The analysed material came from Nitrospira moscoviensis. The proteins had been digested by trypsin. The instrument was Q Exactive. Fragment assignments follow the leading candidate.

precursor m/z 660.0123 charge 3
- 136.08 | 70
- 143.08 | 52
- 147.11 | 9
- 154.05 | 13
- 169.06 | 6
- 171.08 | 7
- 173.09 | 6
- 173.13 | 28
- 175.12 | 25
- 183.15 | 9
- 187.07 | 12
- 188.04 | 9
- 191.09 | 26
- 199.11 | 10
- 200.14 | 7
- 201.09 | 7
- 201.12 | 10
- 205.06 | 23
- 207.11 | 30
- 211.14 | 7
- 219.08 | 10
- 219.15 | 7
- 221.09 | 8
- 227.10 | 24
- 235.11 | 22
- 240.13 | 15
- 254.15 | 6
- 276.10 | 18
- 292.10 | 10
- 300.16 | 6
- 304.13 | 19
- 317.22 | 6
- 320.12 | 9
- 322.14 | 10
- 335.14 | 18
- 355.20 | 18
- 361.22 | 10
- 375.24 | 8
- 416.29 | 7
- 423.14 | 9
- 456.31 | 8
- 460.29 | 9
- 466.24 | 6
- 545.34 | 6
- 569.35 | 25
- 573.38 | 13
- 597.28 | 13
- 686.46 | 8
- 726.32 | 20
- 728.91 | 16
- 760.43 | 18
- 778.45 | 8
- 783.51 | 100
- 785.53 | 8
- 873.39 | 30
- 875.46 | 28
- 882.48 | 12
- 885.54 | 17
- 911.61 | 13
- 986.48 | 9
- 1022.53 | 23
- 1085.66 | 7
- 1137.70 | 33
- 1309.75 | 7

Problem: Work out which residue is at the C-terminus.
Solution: Arginine, written R.

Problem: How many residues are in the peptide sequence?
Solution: Residue count: 18.

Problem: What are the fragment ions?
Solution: 175.12 y1 +R; 361.22 y3 +SV; 460.29 y4 +V; 573.38 y5 +L; 686.46 y6 +L; 783.51 y7 +P; 911.61 y8 +K; 456.31 y8++; 1137.70 y10 +PE; 569.35 y10++; 1309.75 y12 +GD; 728.91 y13++ +F; 778.45 y14++ +V; 219.08 b2 +SM; 276.10 b3 +G; 423.14 b4 +M[+15.9949]; 191.09 a2; 304.13 internal GM[+15.9949]V; 320.12 internal FGD; 355.20 internal PEK

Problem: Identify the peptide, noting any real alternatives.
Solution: SMGM[+15.9949]VFGDPEKPLLVSVR 90%; SM[+15.9949]GMVFGDPEKPLLVSVR 5%
Probably co-isolated: YASLGDVVVVAVK (2+, m/z 660.38): 147.11 y1; 235.11 b2; 317.22 y3; 322.14 b3; 416.29 y4; 885.54 y9; 1085.66 y11